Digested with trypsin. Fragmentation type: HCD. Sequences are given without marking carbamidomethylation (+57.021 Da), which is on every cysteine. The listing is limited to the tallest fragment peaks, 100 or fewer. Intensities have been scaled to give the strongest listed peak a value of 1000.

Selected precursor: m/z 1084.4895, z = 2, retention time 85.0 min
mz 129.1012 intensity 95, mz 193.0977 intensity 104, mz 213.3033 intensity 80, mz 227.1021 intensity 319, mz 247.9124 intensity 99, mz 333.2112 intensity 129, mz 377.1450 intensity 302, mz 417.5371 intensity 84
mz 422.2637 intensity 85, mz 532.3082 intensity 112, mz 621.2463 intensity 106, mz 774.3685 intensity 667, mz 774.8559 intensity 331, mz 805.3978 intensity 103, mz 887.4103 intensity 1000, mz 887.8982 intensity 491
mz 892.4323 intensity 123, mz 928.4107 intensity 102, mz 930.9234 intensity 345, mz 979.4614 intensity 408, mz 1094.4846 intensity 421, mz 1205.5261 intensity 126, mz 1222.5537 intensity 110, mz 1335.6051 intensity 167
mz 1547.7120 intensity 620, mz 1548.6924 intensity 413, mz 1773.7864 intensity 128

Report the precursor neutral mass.
Evaluating 2 × (m/z − 1.00728) gives 2166.964 Da.

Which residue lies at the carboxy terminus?
The residue is lysine (K).

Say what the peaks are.
333.2112 y3 +SVK
532.3082 y5 +AQ
805.3978 y8 +GSE
892.4323 y9 +S
979.4614 y10 +S
1094.4846 y11 +D
1222.5537 y12 +Q
1335.6051 y13 +I
1547.7120 y15 +PD
774.3685 y15^2
1773.7864 y17 +PE
887.4103 y17^2
930.9234 y18^2 +S
621.2463 b6
129.1012 y1-18
1205.5261 y12-17
377.1450 b4-18
928.4107 b9-18
193.0977 a2
227.1021 int(PE)

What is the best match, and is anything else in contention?
GYSSPEPDIQDSSGSEAQSVK
Posterior probability: 99%
Runners-up: none in contention

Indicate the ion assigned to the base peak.
The peak at m/z 887.4103 is the ion y17^2, which here means the last 17 residues (PEPDIQDSSGSEAQSVK), charge 2+.

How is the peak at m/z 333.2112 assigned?
The signal at m/z 333.2112 is annotated y3: the last 3 residues (SVK), charge 1+.

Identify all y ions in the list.
y3, y5, y8, y9, y10, y11, y12, y13, y15, y17 and y18.